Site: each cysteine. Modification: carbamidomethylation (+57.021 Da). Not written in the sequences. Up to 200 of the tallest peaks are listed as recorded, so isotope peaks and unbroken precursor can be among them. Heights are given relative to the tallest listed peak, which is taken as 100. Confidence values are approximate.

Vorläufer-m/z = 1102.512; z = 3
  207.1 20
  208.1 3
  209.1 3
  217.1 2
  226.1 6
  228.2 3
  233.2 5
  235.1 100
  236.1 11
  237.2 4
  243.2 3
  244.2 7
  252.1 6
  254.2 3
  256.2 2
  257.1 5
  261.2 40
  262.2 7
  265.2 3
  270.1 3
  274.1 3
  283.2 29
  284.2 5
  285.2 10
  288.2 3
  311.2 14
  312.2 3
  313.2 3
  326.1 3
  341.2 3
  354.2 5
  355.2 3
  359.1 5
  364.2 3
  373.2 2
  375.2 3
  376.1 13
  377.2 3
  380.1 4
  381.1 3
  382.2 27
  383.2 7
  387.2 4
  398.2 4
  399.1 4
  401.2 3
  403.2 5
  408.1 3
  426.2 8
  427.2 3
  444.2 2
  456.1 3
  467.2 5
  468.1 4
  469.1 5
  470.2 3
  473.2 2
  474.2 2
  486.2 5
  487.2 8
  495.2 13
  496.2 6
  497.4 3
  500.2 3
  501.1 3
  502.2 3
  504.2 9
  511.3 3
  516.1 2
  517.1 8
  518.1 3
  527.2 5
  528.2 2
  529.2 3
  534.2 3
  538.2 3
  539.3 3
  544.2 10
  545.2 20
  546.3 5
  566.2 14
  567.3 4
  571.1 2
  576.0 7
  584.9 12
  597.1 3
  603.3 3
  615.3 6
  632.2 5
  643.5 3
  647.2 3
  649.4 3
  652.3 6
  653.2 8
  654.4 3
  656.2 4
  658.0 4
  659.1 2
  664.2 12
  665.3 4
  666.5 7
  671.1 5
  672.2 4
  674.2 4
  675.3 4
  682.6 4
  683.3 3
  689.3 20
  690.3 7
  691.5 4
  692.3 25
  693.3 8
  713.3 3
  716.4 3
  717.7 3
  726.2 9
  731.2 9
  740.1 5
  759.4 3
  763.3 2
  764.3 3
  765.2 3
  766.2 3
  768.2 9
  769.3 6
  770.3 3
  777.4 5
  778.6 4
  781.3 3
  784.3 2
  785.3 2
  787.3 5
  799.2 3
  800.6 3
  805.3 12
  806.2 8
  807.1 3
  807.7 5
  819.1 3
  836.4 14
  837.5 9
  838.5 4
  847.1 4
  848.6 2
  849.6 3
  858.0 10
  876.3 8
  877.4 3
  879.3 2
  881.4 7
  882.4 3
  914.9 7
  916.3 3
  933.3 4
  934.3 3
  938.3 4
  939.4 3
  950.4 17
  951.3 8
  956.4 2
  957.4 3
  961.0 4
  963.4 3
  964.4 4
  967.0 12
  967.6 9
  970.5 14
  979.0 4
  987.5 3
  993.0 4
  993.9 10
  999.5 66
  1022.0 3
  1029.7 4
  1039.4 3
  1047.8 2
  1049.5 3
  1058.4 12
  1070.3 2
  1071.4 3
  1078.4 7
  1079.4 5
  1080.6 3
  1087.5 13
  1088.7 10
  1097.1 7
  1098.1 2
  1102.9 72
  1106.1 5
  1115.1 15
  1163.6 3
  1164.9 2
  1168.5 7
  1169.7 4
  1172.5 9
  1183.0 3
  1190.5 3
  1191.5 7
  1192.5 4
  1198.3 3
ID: YFPHFIASDLGTEITYFSEHNFGQQDNK
Posterior probability: 0.99
PTMs: none; Molecular formula: C152H209N37O47; Intensity explained: 29%; Backbone bonds with an ion: 16 of 27; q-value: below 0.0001; Protein match: Kanosamine-6-phosphate phosphatase (ntdB, O07565); Species: Bacillus subtilis; Stretches of unproven order: Y1-F2, A7-S8, D9-L10, G11-T12, E13-I14, T15-E19, G23-Q24, N27-K28
Peak identities:
* 261.2 = y2
* 311.2 = b2
* 376.1 = y3
* 377.2 = y3 13C
* 408.1 = b3
* 504.2 = y4
* 544.2 = y9(2+)
* 545.2 = b4
* 546.3 = b4 13C
* 653.2 = y16(3+)
* 664.2 = a5
* 689.3 = y6
* 690.3 = y6 13C
* 692.3 = b5
* 693.3 = b5 13C
* 805.3 = b6
* 806.2 = b6 13C
* 836.4 = y7
* 837.5 = y7 13C
* 858.0 = y14(2+)
* 950.4 = y8
* 951.3 = y8 13C
* 967.0 = y25(3+)
* 999.5 = y26(3+)
* 1058.4 = y18(2+)
* 1087.5 = y9
* 1088.7 = y9 13C
* 1172.5 = y20(2+)

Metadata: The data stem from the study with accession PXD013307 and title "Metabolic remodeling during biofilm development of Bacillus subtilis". In terms of species, the sample is from Bacillus subtilis subsp. subtilis NCIB 3610 = ATCC 6051 = DSM 10. Recorded for this sample: strain: NCIB 3610; material: pellicle biofilm cells; time: 28 h. Digestion of the proteins employed trypsin. Fragmentation used: HCD. Low-resolution MS/MS; allow 0.5 m/z on fragment masses.